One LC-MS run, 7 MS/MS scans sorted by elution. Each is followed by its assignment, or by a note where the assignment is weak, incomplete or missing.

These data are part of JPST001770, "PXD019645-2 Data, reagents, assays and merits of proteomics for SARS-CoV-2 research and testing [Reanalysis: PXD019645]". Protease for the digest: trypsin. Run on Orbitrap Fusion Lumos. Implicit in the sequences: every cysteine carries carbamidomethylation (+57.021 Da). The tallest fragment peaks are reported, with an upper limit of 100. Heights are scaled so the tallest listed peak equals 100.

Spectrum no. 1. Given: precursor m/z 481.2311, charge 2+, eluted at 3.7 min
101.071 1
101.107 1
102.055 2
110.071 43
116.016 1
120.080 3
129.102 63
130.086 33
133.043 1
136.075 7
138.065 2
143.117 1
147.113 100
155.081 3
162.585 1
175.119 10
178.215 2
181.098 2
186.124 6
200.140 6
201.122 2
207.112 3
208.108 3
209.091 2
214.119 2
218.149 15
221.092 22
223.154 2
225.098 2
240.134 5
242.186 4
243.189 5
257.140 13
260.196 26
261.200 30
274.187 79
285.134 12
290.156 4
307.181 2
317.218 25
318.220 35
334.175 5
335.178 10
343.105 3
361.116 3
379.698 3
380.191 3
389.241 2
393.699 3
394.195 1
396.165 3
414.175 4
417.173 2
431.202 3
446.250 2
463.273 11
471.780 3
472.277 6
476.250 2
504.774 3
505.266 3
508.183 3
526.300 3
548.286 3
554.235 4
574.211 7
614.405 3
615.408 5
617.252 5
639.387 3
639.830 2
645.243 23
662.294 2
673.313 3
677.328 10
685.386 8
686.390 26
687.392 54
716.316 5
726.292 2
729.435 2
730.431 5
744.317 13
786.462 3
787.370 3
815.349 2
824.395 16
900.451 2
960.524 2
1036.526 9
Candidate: HFECAVAK, probability 99%
Interpreted peaks: {"147.113": "y1 +K", "218.149": "y2 +A", "317.218": "y3 +V", "548.286": "y5 +CA", "677.328": "y6 +E", "824.395": "y7 +F", "285.134": "b2 +HF", "414.175": "b3 +E", "574.211": "b4 +C", "645.243": "b5 +A", "744.317": "b6 +V", "815.349": "b7 +A", "129.102": "y1-H2O", "130.086": "y1-NH3", "200.140": "y2-H2O", "201.122": "y2-NH3", "396.165": "b3-H2O", "257.140": "a2", "617.252": "a5", "716.316": "a6", "343.105": "int ECA-H2O", "361.116": "int ECA", "508.183": "int FECA", "101.107": "K immonium", "102.055": "E immonium", "110.071": "H immonium", "120.080": "F immonium", "133.043": "C(cam) immonium"}

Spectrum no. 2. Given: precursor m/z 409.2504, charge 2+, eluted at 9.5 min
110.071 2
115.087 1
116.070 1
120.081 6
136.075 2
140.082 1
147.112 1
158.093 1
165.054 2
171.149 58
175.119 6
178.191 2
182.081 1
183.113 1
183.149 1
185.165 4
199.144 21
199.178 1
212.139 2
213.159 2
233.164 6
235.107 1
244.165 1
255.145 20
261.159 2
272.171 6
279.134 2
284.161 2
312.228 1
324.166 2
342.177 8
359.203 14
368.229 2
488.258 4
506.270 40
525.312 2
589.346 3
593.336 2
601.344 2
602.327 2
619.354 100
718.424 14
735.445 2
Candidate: VVLFSPR, probability 50%; VVIFSPR, probability 50%
Mass alone cannot separate the I and L versions.
Interpreted peaks (best match): {"175.119": "y1 +R", "272.171": "y2 +P", "359.203": "y3 +S", "506.270": "y4 +F", "619.354": "y5 +L", "718.424": "y6 +V", "199.144": "b2 +VV", "312.228": "b3 +L", "158.093": "y1-NH3", "255.145": "y2-NH3", "342.177": "y3-NH3", "488.258": "y4-H2O", "601.344": "y5-H2O", "602.327": "y5-NH3", "171.149": "a2", "185.165": "int VL-CO", "213.159": "int VL", "233.164": "int LF-CO", "235.107": "int FS", "261.159": "int LF", "120.081": "F immonium"}

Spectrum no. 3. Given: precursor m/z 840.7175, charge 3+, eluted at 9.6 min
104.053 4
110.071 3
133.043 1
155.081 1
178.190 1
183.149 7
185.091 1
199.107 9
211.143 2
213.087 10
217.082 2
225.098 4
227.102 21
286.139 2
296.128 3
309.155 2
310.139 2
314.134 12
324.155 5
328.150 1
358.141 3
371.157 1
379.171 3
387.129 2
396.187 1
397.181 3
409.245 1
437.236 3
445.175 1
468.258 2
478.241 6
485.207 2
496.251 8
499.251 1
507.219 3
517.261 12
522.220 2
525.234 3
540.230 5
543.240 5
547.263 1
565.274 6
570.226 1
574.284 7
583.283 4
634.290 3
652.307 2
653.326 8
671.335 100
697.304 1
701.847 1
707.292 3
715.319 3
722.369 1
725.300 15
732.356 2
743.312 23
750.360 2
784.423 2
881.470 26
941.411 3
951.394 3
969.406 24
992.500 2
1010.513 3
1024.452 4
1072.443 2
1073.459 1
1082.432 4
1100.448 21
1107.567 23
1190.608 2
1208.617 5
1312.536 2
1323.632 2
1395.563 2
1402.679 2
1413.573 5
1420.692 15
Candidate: HSATVSCPEMPDTPEPIPGPGSEK, probability 99%
Interpreted peaks: {"517.261": "y5", "574.284": "y6 +G", "671.335": "y7 +P", "784.423": "y8 +I", "881.470": "y9 +P", "1010.513": "y10 +E", "1107.567": "y11 +P", "1208.617": "y12 +T", "1323.632": "y13 +D", "1420.692": "y14 +P", "225.098": "b2 +HS", "397.181": "b4 +AT", "496.251": "b5 +V", "583.283": "b6 +S", "743.312": "b7 +C", "969.406": "b9 +PE", "485.207": "b9^2+", "1100.448": "b10 +M", "1312.536": "b12 +PD", "1413.573": "b13 +T", "707.292": "b13^2+", "499.251": "y5-H2O", "653.326": "y7-H2O", "992.500": "y10-H2O", "1190.608": "y12-H2O", "1402.679": "y14-H2O", "701.847": "y14-H2O^2+", "379.171": "b4-H2O", "478.241": "b5-H2O", "565.274": "b6-H2O", "725.300": "b7-H2O", "951.394": "b9-H2O", "1082.432": "b10-H2O", "1395.563": "b13-H2O", "468.258": "a5", "715.319": "a7", "941.411": "a9", "155.081": "int PG", "183.149": "int PI-CO", "185.091": "int PD-CO", "199.107": "int TP", "211.143": "int PI", "213.087": "int PD", "217.082": "int DT", "227.102": "int PE", "309.155": "int PGPG", "310.139": "int TPE-H2O", "314.134": "int PDT", "324.155": "int PEP", "328.150": "int TPE", "358.141": "int PEM", "371.157": "int PGSE", "387.129": "int CPE", "396.187": "int PGPGS", "437.236": "int PEPI", "445.175": "int MPDT", "540.230": "int PDTPE", "570.226": "int PEMPD", "104.053": "M immonium", "110.071": "H immonium", "133.043": "C(cam) immonium"}

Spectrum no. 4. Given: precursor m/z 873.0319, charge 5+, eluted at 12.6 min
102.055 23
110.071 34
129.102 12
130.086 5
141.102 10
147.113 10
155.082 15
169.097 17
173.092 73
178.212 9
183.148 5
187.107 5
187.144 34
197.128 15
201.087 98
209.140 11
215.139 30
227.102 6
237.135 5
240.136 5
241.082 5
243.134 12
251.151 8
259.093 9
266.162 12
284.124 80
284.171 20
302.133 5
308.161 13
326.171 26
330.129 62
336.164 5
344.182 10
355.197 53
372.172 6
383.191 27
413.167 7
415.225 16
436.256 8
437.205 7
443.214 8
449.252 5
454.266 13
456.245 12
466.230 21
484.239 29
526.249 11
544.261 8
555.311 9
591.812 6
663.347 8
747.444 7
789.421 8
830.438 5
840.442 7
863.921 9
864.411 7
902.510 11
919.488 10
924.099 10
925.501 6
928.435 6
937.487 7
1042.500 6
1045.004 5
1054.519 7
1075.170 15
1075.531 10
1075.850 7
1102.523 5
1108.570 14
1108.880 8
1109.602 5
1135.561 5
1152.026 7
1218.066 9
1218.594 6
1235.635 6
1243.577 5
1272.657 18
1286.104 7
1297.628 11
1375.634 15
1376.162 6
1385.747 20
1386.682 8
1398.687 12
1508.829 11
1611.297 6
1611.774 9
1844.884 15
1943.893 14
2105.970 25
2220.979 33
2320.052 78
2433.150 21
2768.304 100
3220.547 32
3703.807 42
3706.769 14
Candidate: AEEITIPADVTPEKVPTHIVDYSEAEQTDEELREEIHK, probability 90%
Interpreted peaks: {"147.113": "y1 +K", "284.171": "y2 +H", "591.812": "y9^2+", "1297.628": "y10 +D", "1398.687": "y11 +T", "863.921": "y14^2+ +AEQ", "928.435": "y15^2+ +E", "2105.970": "y17 +YS", "2220.979": "y18 +D", "2320.052": "y19 +V", "2433.150": "y20 +I", "2768.304": "y23 +PTH", "1611.297": "y27^2+", "201.087": "b2 +AE", "330.129": "b3 +E", "443.214": "b4 +I", "544.261": "b5 +T", "3706.769": "b33", "129.102": "y1-H2O", "130.086": "y1-NH3", "266.162": "y2-H2O", "1152.026": "y19-NH3^2+", "1375.634": "y23-H2O^2+", "1376.162": "y23-NH3^2+", "526.249": "b5-H2O", "1844.884": "b33-H2O^2+", "173.092": "a2", "302.133": "a3", "141.102": "int PA-CO", "169.097": "int PA", "187.144": "int IT-CO", "197.128": "int VP", "215.139": "int IT", "227.102": "int PE", "241.082": "int EE-H2O", "243.134": "int EI", "251.151": "int HI", "259.093": "int EE", "284.124": "int PAD", "326.171": "int EIT-H2O", "336.164": "int PTH", "344.182": "int EIT", "355.197": "int PEK", "383.191": "int PADV", "449.252": "int PTHI", "454.266": "int PEKV", "456.245": "int TPEK", "484.239": "int PADVT", "663.347": "int PTHIVD", "102.055": "E immonium", "110.071": "H immonium"}

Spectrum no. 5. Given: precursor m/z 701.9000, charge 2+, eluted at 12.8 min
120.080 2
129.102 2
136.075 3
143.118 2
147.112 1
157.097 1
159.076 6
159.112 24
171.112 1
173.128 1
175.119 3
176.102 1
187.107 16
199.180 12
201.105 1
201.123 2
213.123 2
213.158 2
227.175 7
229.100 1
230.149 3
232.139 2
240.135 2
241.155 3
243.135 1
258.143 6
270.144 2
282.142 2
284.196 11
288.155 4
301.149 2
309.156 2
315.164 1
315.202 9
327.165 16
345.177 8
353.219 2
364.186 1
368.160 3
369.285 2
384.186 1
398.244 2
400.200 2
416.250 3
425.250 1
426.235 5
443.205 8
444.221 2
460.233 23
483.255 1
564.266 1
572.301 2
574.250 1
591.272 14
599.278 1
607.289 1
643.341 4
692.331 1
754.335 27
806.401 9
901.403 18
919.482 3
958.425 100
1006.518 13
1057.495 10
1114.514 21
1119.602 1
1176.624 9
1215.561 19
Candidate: LLGISLYAEQPAK, probability 99%
Interpreted peaks: {"147.112": "y1 +K", "315.202": "y3 +PA", "572.301": "y5 +EQ", "643.341": "y6 +A", "806.401": "y7 +Y", "919.482": "y8 +L", "1006.518": "y9 +S", "1119.602": "y10 +I", "1176.624": "y11 +G", "227.175": "b2 +LL", "284.196": "b3 +G", "129.102": "y1-H2O", "201.123": "y2-NH3", "425.250": "y4-H2O", "426.235": "y4-NH3", "199.180": "a2", "136.075": "Y immonium"}

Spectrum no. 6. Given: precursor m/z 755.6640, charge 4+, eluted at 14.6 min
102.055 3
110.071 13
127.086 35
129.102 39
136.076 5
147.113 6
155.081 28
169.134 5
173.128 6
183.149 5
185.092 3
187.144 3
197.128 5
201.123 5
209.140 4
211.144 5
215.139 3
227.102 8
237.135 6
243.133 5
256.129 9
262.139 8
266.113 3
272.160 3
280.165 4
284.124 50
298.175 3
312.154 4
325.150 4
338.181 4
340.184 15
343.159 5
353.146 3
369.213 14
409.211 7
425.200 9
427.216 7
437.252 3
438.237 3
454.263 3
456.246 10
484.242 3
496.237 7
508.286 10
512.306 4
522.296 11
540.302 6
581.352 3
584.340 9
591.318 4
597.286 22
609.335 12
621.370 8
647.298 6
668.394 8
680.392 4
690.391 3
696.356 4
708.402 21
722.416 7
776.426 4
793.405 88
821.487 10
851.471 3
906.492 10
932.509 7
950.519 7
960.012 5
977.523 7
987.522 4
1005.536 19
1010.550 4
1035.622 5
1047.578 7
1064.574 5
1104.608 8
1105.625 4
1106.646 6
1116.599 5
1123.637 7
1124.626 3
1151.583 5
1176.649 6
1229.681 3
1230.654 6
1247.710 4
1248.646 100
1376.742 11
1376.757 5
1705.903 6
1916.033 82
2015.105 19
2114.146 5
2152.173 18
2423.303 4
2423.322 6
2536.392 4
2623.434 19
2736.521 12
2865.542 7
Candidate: GPELSLASIHVPLESIKPSSALPVTAYDK, probability 99%
Interpreted peaks: {"147.113": "y1 +K", "262.139": "y2 +D", "425.200": "y3 +Y", "496.237": "y4 +A", "597.286": "y5 +T", "696.356": "y6 +V", "793.405": "y7 +P", "906.492": "y8 +L", "977.523": "y9 +A", "1064.574": "y10 +S", "1151.583": "y11 +S", "1248.646": "y12 +P", "1376.742": "y13 +K", "1705.903": "y16 +ESI", "1916.033": "y18 +PL", "2015.105": "y19 +V", "2152.173": "y20 +H", "1176.649": "y22^2+ +SI", "2536.392": "y24 +LA", "2623.434": "y25 +S", "2736.521": "y26 +L", "2865.542": "y27 +E", "155.081": "b2 +GP", "284.124": "b3 +E", "484.242": "b5 +LS", "1005.536": "b10", "1104.608": "b11 +V", "2114.146": "b21", "2423.322": "b24 +LPV", "129.102": "y1-H2O", "1124.626": "y21-NH3^2+", "266.113": "b3-H2O", "987.522": "b10-H2O", "127.086": "a2", "256.129": "a3", "456.246": "a5", "169.134": "int VP-CO", "173.128": "int LS-CO", "183.149": "int PL-CO", "185.092": "int PS", "197.128": "int VP", "201.123": "int LS", "209.140": "int HV-CO", "211.144": "int PL", "215.139": "int EL-CO", "227.102": "int PE", "237.135": "int HV", "243.133": "int EL", "272.160": "int SLA", "280.165": "int PVT-H2O", "298.175": "int PVT", "338.181": "int SIH", "340.184": "int PEL", "343.159": "int PSSA", "369.213": "int SALP", "427.216": "int PELS", "437.252": "int SIHV", "540.302": "int PELSL", "647.298": "int PVTAYD", "668.394": "int PLESIK", "102.055": "E immonium", "110.071": "H immonium", "136.076": "Y immonium"}

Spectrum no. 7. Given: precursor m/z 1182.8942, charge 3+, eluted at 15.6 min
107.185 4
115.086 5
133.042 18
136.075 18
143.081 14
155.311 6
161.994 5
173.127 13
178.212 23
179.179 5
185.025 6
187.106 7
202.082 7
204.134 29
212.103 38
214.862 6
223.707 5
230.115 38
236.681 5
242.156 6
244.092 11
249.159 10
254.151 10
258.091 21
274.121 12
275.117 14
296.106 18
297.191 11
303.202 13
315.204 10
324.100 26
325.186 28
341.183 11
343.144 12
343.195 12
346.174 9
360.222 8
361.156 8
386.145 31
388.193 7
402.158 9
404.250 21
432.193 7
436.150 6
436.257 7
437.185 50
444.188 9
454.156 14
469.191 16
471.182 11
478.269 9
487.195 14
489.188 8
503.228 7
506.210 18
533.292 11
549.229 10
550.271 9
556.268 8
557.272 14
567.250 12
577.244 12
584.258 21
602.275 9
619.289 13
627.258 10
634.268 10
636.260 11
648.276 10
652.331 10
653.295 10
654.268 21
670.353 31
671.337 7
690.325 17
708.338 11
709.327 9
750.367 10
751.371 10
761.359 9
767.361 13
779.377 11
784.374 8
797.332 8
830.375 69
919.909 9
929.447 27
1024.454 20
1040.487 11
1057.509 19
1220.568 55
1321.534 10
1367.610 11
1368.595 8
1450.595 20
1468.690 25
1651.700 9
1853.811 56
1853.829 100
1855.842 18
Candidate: AASLCYLLSNEGTISLPCQTFYQVCHETVGK, probability 99%
Interpreted peaks: {"204.134": "y2 +GK", "303.202": "y3 +V", "404.250": "y4 +T", "533.292": "y5 +E", "670.353": "y6 +H", "830.375": "y7 +C", "929.447": "y8 +V", "1057.509": "y9 +Q", "1220.568": "y10 +Y", "1468.690": "y12 +TF", "1853.829": "y15 +PCQ", "143.081": "b2 +AA", "230.115": "b3 +S", "343.195": "b4 +L", "503.228": "b5 +C", "779.377": "b7 +YL", "187.106": "y2-NH3", "1040.487": "y9-NH3", "602.275": "y10-NH3^2+", "212.103": "b3-H2O", "325.186": "b4-H2O", "648.276": "b6-H2O", "761.359": "b7-H2O", "115.086": "a2", "315.204": "a4", "202.082": "int SN", "244.092": "int NE", "258.091": "int PC", "274.121": "int LC", "296.106": "int CY-CO", "324.100": "int CY", "343.144": "int SLC-H2O", "361.156": "int SLC", "386.145": "int PCQ", "402.158": "int NEGT", "432.193": "int ASLC", "437.185": "int LCY", "487.195": "int PCQT", "550.271": "int LCYL", "634.268": "int PCQTF", "797.332": "int PCQTFY", "133.042": "C(cam) immonium", "136.075": "Y immonium"}